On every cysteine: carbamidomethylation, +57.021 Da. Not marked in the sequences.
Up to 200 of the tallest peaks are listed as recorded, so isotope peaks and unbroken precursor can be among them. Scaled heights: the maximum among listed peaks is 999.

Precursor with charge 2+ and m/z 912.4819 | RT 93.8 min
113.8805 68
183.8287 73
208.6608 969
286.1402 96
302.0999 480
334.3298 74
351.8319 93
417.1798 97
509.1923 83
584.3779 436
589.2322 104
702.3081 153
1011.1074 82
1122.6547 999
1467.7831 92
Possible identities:
  GDMGVEIPVENVPLVQK [0.60]
  something else [0.40]
Precursor neutral mass: 1822.949 Da
Matched peaks: y5 = 584.38; y10 = 1122.65; b6 = 589.23; b7 = 702.31; int(GVE) = 286.14; int(MGVE) = 417.18

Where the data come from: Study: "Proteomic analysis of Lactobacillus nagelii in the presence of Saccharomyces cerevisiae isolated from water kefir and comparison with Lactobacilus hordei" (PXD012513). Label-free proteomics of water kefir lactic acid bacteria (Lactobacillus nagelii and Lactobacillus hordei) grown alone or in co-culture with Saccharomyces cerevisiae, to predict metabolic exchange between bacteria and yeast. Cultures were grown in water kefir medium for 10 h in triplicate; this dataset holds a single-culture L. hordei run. The sample: organism: Liquorilactobacillus hordei; strain: TMW 1.1822; material: whole culture cells; treatment: none (single culture); time: 10 hour; medium: water kefir medium. The enzyme used for digestion was trypsin. Instrument and fragmentation method: Q Exactive HF, HCD.